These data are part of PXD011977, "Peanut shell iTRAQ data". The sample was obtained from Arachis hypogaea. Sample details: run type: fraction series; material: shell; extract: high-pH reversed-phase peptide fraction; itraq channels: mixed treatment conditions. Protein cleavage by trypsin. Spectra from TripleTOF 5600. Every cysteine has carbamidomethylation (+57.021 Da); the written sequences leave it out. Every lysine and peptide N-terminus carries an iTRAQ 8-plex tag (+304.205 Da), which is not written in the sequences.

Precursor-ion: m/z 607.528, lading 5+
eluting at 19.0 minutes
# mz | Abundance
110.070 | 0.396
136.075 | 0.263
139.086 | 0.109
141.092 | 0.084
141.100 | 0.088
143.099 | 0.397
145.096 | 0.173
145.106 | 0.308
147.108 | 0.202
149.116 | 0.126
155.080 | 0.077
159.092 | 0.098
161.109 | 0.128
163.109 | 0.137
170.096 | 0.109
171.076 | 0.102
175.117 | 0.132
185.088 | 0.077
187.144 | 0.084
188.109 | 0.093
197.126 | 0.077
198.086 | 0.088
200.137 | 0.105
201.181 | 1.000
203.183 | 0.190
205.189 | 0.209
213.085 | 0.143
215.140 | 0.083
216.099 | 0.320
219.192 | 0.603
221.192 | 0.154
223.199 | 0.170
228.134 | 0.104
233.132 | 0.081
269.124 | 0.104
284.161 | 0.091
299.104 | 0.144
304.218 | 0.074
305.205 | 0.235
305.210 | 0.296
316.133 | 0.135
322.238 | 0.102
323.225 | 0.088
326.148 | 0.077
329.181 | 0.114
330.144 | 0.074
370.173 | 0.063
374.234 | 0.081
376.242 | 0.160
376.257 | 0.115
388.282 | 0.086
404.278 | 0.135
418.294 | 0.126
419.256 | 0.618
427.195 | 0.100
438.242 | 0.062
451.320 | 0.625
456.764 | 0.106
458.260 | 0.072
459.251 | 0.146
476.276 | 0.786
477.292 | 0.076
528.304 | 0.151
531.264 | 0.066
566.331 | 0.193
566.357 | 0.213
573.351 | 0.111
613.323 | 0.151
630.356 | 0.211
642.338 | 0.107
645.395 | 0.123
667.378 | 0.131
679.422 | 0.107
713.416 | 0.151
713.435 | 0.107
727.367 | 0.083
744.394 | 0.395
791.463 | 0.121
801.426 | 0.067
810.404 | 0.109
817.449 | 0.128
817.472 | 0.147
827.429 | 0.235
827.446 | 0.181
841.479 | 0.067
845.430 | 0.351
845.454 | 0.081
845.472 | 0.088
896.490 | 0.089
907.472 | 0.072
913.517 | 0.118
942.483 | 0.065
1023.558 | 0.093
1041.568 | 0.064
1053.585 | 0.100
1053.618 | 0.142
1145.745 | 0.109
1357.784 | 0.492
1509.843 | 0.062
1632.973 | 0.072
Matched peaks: 269.12 -> int(PGN), 305.21 -> whole tag, 326.15 -> int(GPGN), 329.18 -> int(NTL), 370.17 -> int(PGNT), 419.26 -> b1, 451.32 -> y1, 458.26 -> b2-H2O, 459.25 -> b2-NH3, 476.28 -> b2, 573.35 -> y4 2+, 613.32 -> b4-NH3, 630.36 -> b4, 713.42 -> y3, 727.37 -> b5-NH3, 744.39 -> b5, 817.45 -> a6, 827.43 -> b6-H2O, 845.45 -> b6, 1041.57 -> b8-H2O, 1357.78 -> y6
Candidates, best first: {"NGPGNTLTNLDSSTPDKFDK": "very likely"}
Modifications: only the fixed ones; Elemental formula: C110[13C]21H213N34[15N]3O44; Theoretical neutral mass: 3032.6183 Da; Bonds covered: 9 of 19; Taxon: Arachis hypogaea; Order taken from the database: P3-G4, L7-T14, P15-D16, F18-D19